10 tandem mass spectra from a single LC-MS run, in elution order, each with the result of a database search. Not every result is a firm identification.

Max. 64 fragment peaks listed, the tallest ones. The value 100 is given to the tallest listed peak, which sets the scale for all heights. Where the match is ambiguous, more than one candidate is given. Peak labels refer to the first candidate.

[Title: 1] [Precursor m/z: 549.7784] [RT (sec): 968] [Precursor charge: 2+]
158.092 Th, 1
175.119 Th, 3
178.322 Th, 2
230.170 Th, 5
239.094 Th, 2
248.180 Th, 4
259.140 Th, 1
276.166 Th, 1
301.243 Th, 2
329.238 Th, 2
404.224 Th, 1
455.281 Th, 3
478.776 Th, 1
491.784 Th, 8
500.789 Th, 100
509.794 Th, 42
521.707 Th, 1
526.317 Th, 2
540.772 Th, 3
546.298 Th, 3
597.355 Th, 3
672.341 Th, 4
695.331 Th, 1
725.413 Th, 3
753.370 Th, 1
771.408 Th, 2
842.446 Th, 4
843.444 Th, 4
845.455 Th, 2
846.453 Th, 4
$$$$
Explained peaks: {"y1": 175.119, "y2": 276.166, "y3": 404.224, "y5": 546.298, "b1": 329.238, "b5": 695.331, "y1-NH3": 158.092, "y2-NH3": 259.140, "y7-H3PO4": 672.341, "b3-H3PO4": 455.281, "b4-H3PO4": 526.317, "b5-H3PO4": 597.355, "b6-H3PO4": 725.413, "a1": 301.243, "parent-H3PO4^2": 500.789, "parent-H2O^2": 540.772, "cleaved tag": 230.170}
Best hit: [TMT6plex]-VGS[Phospho]AAQTR [confident, 99%]
PTMs: a TMT 6/10/11-plex tag on the N-terminus and phosphorylation on S3
Share of listed intensity explained: 64%
Source protein: ATP synthase F(1) complex subunit alpha, mitochondrial (Atp5f1a, Q03265)

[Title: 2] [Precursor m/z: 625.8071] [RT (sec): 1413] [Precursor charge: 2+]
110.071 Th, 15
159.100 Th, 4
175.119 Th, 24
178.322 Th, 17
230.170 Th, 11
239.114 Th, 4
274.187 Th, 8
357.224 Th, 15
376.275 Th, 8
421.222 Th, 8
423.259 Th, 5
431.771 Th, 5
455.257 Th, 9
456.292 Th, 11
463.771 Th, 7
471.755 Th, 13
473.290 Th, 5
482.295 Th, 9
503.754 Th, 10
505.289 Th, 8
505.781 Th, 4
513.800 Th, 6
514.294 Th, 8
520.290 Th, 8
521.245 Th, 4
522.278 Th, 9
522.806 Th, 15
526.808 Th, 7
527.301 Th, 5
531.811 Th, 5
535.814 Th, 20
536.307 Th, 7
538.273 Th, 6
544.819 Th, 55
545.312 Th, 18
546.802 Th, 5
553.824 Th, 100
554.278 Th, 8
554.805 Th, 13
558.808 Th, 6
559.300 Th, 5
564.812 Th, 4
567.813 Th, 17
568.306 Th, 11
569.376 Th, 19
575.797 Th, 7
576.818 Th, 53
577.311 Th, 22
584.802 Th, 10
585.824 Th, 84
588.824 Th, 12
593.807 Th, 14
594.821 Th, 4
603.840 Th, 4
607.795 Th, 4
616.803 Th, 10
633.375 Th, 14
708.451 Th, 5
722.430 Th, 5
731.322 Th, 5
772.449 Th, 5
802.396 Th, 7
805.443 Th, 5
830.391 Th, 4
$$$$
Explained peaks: {"y1": 175.119, "y2": 274.187, "y3": 421.222, "y4": 520.290, "y5": 633.375, "y7^2": 463.771, "y8^2": 554.278, "b5": 731.322, "b6": 830.391, "y3-CH4SO": 357.224, "y4-CH4SO": 456.292, "y5-CH4SO": 569.376, "y6-NH3": 772.449, "y7-CH4SO^2": 431.771, "y7-NH3^2": 455.257, "y8-H3PO4^2": 505.289, "y8-CH4SO^2": 522.278, "a6": 802.396, "parent-H3PO4^2": 576.818, "parent-CH4SO^2": 593.807, "parent-H2O^2": 616.803, "H immonium": 110.071}
Best hit: [Acetyl]-TT[Phospho]HRLVM[Oxidation]VR [leaning, 65%] or [Acetyl]-T[Phospho]THRLVM[Oxidation]VR [doubtful, 35%]
Source protein: Phosphoglycerate mutase 2 (Pgam2, O70250)

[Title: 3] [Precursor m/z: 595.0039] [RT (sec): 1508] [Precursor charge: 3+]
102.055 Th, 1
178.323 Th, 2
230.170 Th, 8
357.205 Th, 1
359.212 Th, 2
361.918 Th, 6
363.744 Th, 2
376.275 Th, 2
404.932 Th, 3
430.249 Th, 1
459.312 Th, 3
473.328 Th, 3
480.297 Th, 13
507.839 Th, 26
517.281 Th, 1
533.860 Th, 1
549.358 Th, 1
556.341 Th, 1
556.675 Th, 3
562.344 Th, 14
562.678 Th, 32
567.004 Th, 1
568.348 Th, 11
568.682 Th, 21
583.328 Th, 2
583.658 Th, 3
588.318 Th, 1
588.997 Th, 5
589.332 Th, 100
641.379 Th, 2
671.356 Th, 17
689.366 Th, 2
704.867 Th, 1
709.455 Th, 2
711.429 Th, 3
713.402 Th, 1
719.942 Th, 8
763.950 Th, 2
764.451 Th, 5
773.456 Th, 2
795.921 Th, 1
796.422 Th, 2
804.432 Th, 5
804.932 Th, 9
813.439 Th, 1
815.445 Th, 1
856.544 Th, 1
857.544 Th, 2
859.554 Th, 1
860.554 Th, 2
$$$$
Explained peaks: {"y1": 376.275, "y4^2": 459.312, "y5^2": 507.839, "b1": 359.212, "b2": 430.249, "b3": 517.281, "b4": 588.318, "y6-H3PO4^2": 549.358, "b5-H3PO4": 671.356, "parent-H3PO4^3": 562.344, "parent-H2O^3": 588.997, "parent-NH3^3": 589.332, "E immonium": 102.055, "cleaved tag": 230.170}
Best hit: [TMT6plex]-EASAT[Phospho]PPSK[TMT6plex]K[TMT6plex] [confident, 98%]
PTMs: a TMT 6/10/11-plex tag on the N-terminus, phosphorylation on T5, a TMT 6/10/11-plex tag on K9 and a TMT 6/10/11-plex tag on K10
Share of listed intensity explained: 54%
Source protein: Nascent polypeptide-associated complex subunit alpha, muscle-specific form (Naca, P70670)

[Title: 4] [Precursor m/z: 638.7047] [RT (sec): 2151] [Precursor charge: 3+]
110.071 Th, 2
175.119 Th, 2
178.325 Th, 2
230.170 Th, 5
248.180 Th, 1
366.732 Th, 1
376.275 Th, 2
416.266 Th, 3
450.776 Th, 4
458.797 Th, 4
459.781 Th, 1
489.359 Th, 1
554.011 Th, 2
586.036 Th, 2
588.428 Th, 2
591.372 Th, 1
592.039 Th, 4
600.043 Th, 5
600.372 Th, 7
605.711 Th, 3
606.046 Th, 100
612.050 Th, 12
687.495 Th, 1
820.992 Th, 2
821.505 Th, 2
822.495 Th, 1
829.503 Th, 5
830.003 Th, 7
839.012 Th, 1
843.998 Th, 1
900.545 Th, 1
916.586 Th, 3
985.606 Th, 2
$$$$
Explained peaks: {"y1": 175.119, "y4^2": 366.732, "y5^2": 416.266, "b4": 916.586, "b4^2": 458.797, "y6-H3PO4": 900.545, "y6-H3PO4^2": 450.776, "b5-H3PO4": 985.606, "b9-H3PO4^2": 821.505, "parent-H3PO4^3": 606.046, "cleaved tag": 230.170}
Best hit: [TMT6plex]-K[TMT6plex]TLDS[Phospho]VAK[TMT6plex]ER [fairly confident, 90%]
PTMs: a TMT 6/10/11-plex tag on the N-terminus, a TMT 6/10/11-plex tag on K1, phosphorylation on S5 and a TMT 6/10/11-plex tag on K8
Share of listed intensity explained: 66%
Source protein: Prelamin-A/C (Lmna, P48678)

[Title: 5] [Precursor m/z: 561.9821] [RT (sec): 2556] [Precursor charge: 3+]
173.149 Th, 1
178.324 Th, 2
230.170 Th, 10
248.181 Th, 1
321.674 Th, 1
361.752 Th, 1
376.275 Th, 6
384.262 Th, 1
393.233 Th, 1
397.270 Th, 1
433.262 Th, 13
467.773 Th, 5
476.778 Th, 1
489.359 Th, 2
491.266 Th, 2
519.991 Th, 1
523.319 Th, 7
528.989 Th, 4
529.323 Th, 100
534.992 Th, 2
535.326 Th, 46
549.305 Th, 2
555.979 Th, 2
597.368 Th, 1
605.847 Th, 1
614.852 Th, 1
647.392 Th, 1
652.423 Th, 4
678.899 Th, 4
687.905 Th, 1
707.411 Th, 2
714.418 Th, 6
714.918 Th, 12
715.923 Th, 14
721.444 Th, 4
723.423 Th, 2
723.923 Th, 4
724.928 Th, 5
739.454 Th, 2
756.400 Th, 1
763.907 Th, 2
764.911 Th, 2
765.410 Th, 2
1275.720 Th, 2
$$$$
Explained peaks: {"y1": 376.275, "y2": 489.359, "y3": 652.423, "b1": 393.233, "b3^2": 433.262, "y4-H3PO4": 721.444, "y6-H3PO4^2": 597.368, "b4-H3PO4^2": 467.773, "b5-H3PO4^2": 549.305, "b6-H3PO4^2": 605.847, "parent-H3PO4^3": 529.323, "parent-H2O^3": 555.979, "cleaved tag": 230.170}
Best hit: [TMT6plex]-YK[TMT6plex]DS[Phospho]YLK[TMT6plex] [confident, 99%]
PTMs: a TMT 6/10/11-plex tag on the N-terminus, a TMT 6/10/11-plex tag on K2, phosphorylation on S4 and a TMT 6/10/11-plex tag on K7
Share of listed intensity explained: 53%
Source protein: Nebulin (Neb, A0A571BF58)

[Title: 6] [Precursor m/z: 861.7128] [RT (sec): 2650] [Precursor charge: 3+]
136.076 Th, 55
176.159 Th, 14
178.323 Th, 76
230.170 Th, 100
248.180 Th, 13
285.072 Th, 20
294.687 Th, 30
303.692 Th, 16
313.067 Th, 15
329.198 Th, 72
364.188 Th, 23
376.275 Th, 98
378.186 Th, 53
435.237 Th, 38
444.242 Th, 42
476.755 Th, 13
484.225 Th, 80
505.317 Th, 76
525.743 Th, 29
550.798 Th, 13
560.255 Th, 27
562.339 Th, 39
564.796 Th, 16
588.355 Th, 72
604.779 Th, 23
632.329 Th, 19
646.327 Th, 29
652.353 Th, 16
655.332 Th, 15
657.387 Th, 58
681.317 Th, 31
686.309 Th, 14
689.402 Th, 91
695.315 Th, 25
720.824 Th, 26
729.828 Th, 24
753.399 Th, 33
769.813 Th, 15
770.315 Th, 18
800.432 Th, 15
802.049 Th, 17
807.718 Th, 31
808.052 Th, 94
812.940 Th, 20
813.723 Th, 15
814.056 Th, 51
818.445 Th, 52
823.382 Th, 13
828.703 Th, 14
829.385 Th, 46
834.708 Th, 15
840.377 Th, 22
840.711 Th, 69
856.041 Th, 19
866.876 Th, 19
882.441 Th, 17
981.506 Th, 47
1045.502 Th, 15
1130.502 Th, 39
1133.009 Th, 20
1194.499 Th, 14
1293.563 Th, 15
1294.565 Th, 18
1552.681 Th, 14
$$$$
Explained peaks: {"y1": 376.275, "y2": 505.317, "y3": 652.353, "y4": 753.399, "y5": 882.441, "y6": 1045.502, "y7": 1194.499, "b3^2": 294.687, "b4^2": 378.186, "b6^2": 484.225, "b10^2": 695.315, "b11^2": 769.813, "y3-CH4SO": 588.355, "y4-CH4SO": 689.402, "y5-CH4SO": 818.445, "y6-CH4SO": 981.506, "y7-CH4SO": 1130.502, "y8-CH4SO": 1293.563, "y11-CH4SO": 1552.681, "b4-H3PO4": 657.387, "b4-H3PO4^2": 329.198, "b6-H3PO4^2": 435.237, "b7-H2O^2": 525.743, "b9-H3PO4^2": 564.796, "b9-H2O^2": 604.779, "b10-H3PO4^2": 646.327, "b10-H2O^2": 686.309, "b11-H3PO4^2": 720.824, "b13-H3PO4^2": 866.876, "parent-CH4SO^3": 840.377, "parent-NH3^3": 856.041, "Y immonium": 136.076, "cleaved tag": 230.170, "b11^2+i": 770.315, "y8-CH4SO+i": 1294.565}
Best hit: [TMT6plex]-TTRS[Phospho]PDTSAYC[Methylthio]YETM[Oxidation]EK[TMT6plex] [confident, 98%]
PTMs: a TMT 6/10/11-plex tag on the N-terminus, phosphorylation on S4, methylthio (MMTS) blocking on C11, oxidation on M15 and a TMT 6/10/11-plex tag on K17
Share of listed intensity explained: 62%
Source protein: Microtubule-associated protein 1B (Map1b, P14873)

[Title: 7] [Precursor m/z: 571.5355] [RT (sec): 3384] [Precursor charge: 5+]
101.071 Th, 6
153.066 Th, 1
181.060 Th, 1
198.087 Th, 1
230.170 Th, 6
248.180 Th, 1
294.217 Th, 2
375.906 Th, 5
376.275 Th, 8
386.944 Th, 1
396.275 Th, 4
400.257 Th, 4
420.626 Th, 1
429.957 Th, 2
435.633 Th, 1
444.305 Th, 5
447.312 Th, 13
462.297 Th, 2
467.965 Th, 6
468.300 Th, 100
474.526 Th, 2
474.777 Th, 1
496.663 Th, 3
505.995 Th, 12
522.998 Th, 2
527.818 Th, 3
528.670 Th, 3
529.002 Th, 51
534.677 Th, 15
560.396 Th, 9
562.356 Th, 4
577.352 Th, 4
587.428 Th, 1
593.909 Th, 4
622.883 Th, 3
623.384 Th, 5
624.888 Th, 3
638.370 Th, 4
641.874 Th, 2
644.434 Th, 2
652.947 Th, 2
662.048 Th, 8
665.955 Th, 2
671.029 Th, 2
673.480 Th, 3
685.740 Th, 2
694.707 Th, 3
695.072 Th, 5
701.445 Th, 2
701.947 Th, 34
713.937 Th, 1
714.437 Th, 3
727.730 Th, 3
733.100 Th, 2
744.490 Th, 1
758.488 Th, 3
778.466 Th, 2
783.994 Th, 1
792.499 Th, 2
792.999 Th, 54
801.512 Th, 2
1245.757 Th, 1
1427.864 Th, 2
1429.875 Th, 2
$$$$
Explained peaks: {"y1": 376.275, "y2": 447.312, "y3": 560.396, "y4": 673.480, "b1": 587.428, "b1^2": 294.217, "b3^2": 400.257, "b12^3": 671.029, "b13^3": 694.707, "b14^3": 727.730, "b6-H3PO4^2": 527.818, "b7-H3PO4^2": 577.352, "b8-H3PO4^2": 641.874, "cleaved tag": 230.170}
Best hit: [TMT6plex]-K[TMT6plex]PDS[Phospho]VSVETGK[TMT6plex]DAVILAK[TMT6plex] [tentative, 50%] or [TMT6plex]-K[TMT6plex]PDSVS[Phospho]VETGK[TMT6plex]DAVILAK[TMT6plex] [tentative, 50%]
Source protein: Myosin-binding protein C, fast-type (Mybpc2, Q5XKE0)

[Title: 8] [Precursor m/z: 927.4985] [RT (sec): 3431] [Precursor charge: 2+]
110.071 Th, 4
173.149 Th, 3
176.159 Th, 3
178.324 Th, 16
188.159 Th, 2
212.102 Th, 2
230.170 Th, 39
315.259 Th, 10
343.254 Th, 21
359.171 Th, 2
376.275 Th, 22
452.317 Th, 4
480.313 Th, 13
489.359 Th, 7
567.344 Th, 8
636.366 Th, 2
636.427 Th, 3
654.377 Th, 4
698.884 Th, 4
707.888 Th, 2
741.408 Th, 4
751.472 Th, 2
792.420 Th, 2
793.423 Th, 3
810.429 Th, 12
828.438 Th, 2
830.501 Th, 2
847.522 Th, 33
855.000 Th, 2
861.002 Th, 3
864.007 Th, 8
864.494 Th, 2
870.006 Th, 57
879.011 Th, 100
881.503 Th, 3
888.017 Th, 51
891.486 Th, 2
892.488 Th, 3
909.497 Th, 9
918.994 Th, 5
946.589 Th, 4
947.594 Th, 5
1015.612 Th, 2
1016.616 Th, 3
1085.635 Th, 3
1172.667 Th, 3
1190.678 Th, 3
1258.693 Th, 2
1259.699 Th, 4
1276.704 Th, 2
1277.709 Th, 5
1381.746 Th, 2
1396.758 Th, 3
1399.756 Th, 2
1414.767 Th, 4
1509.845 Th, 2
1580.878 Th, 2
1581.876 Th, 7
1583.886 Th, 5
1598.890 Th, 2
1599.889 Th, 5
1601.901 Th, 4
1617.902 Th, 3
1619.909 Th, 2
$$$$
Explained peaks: {"y1": 376.275, "y2": 489.359, "y3": 636.427, "y5": 847.522, "y6": 946.589, "b1": 343.254, "b2": 480.313, "b3": 567.344, "b4": 654.377, "b5": 741.408, "y5-NH3": 830.501, "y7-H3PO4": 1015.612, "y10-H3PO4": 1276.704, "b4-H2O": 636.366, "b6-H3PO4": 810.429, "b7-H3PO4": 909.497, "a1": 315.259, "a2": 452.317, "internal PNF": 359.171, "H immonium": 110.071, "cleaved tag": 230.170}
Best hit: [TMT6plex]-LHSSSS[Phospho]VPNFLK[TMT6plex] [confident, 98%]
PTMs: a TMT 6/10/11-plex tag on the N-terminus, phosphorylation on S6 and a TMT 6/10/11-plex tag on K12
Share of listed intensity explained: 38%
Source protein: TBC1 domain family member 1 (Tbc1d1, Q60949)

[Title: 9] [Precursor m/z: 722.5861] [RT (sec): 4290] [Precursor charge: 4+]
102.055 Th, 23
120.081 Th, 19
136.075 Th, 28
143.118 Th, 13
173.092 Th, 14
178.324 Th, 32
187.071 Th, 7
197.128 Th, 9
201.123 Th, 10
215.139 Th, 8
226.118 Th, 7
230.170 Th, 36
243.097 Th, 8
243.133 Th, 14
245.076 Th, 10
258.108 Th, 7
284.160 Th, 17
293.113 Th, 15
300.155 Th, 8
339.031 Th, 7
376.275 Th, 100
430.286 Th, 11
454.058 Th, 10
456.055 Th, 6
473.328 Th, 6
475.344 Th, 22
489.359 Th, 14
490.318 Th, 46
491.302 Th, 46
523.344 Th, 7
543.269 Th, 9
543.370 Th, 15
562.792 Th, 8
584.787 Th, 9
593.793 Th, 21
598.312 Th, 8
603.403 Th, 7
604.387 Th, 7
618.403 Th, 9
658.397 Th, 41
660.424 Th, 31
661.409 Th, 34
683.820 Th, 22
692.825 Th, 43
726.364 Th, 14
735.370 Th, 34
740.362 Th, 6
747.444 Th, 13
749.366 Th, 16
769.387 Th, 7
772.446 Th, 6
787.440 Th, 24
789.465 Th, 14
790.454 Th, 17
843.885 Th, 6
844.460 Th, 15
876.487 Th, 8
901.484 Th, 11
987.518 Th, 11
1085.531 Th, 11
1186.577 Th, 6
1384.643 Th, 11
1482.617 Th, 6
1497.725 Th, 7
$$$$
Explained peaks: {"y1": 376.275, "y2": 490.318, "y3": 603.403, "y4": 660.424, "y5": 789.465, "b2": 430.286, "b3": 543.370, "b4": 658.397, "b5": 787.440, "b6": 844.460, "b7": 901.484, "y5-NH3": 772.446, "b9-H3PO4": 1085.531, "b10-H3PO4": 1186.577, "b12-H3PO4": 1482.617, "internal IEG": 300.155, "E immonium": 102.055, "Y immonium": 136.075, "cleaved tag": 230.170}
Best hit: [TMT6plex]-LSLDEGGS[Phospho]DTES[Phospho]LYEIEGLNK[TMT6plex] [leaning, 70%] or [TMT6plex]-LSLDEGGS[Phospho]DTESLY[Phospho]EIEGLNK[TMT6plex] [doubtful, 25%]
Source protein: Voltage-dependent L-type calcium channel subunit alpha-1S (Cacna1s, Q02789)

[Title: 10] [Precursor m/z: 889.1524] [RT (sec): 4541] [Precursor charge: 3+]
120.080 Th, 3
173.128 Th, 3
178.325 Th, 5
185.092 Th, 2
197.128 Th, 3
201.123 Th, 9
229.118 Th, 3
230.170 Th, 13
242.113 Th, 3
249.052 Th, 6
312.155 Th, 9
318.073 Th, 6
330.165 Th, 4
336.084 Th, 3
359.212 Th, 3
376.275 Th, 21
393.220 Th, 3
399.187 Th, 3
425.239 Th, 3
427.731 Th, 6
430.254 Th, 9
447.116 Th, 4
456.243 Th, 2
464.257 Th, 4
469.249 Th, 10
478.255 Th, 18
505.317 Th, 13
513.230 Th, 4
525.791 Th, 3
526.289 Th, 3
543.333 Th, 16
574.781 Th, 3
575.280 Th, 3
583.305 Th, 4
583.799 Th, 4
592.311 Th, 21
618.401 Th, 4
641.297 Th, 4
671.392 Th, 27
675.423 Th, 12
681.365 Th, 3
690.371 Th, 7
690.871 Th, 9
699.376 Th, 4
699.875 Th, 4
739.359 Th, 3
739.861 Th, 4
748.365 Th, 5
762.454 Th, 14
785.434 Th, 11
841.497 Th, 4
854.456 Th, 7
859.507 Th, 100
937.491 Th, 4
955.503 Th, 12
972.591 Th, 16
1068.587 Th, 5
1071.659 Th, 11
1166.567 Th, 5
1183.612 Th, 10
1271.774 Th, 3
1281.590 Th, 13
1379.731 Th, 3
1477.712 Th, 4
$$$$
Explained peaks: {"y1": 376.275, "y2": 505.317, "y3": 618.401, "y4": 675.423, "y5": 762.454, "y6": 859.507, "y7": 972.591, "y8": 1071.659, "y10": 1271.774, "b1": 359.212, "b3": 543.333, "b4": 671.392, "b5": 785.434, "b8": 1166.567, "b9": 1281.590, "y6-H2O": 841.497, "b6-H3PO4": 854.456, "b7-H3PO4": 955.503, "b8-H3PO4": 1068.587, "b9-H3PO4": 1183.612, "b11-H2O": 1477.712, "internal TV-CO": 173.128, "internal PS": 185.092, "internal TV": 201.123, "internal LD": 229.118, "internal PSG": 242.113, "internal TLD-H2O": 312.155, "internal TLD": 330.165, "cleaved tag": 230.170}
Best hit: [TMT6plex]-EALQNS[Phospho]TLDITVVLPSGLEK[TMT6plex] [fairly confident, 95%]
PTMs: a TMT 6/10/11-plex tag on the N-terminus, phosphorylation on S6 and a TMT 6/10/11-plex tag on K20
Share of listed intensity explained: 66%
Source protein: Protein cordon-bleu (Cobl, Q5NBX1)

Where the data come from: The biological source of the sample is Mus musculus. Sample conditions: strain: C57BL/6J; material: quadriceps muscle; extract: TiO2 phosphopeptide enrichment (acetyl-lysine flow-through); sex: female; mixed groups: young, aged, aged + Corylin, pooled reference. Proteolysis was carried out with trypsin. The data come from Orbitrap Fusion Lumos.